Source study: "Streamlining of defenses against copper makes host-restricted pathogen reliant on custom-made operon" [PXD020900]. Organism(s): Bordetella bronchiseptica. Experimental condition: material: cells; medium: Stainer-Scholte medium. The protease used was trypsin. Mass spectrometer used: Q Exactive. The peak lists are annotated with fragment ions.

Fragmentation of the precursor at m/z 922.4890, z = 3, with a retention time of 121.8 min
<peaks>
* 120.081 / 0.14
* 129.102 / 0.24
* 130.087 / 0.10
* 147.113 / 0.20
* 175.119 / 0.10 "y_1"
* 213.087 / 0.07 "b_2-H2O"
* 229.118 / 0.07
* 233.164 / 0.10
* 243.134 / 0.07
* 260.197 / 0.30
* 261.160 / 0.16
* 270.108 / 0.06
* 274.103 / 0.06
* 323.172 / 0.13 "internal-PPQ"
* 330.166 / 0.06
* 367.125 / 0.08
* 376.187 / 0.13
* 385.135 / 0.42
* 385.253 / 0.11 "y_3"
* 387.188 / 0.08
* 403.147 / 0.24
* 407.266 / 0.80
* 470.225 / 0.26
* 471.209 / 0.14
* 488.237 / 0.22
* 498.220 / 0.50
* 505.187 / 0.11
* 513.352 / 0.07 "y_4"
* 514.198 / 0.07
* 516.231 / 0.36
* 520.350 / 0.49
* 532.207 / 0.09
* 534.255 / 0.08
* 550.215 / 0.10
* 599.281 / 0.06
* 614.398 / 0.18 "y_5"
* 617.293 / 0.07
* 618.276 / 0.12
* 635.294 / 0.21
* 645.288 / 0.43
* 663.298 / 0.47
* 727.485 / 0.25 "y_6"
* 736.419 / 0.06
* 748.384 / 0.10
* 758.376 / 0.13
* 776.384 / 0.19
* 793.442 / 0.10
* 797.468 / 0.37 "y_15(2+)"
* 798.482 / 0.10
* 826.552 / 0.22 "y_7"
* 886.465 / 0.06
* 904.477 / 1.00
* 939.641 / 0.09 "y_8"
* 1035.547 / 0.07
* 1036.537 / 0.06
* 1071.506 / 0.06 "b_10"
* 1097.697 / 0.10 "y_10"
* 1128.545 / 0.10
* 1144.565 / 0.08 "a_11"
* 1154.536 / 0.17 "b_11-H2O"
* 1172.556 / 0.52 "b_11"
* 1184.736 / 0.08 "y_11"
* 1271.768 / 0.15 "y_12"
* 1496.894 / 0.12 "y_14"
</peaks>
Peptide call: ETTEANRPTATPPQSSSALVITKPLR
Certainty: 0.90
Could also be: none in contention
Matched intensity: 24%
Bond coverage: 13 of 25
Residues whose order the peaks leave open: E1-A10, P13-Q14, S17-A18, P24-L25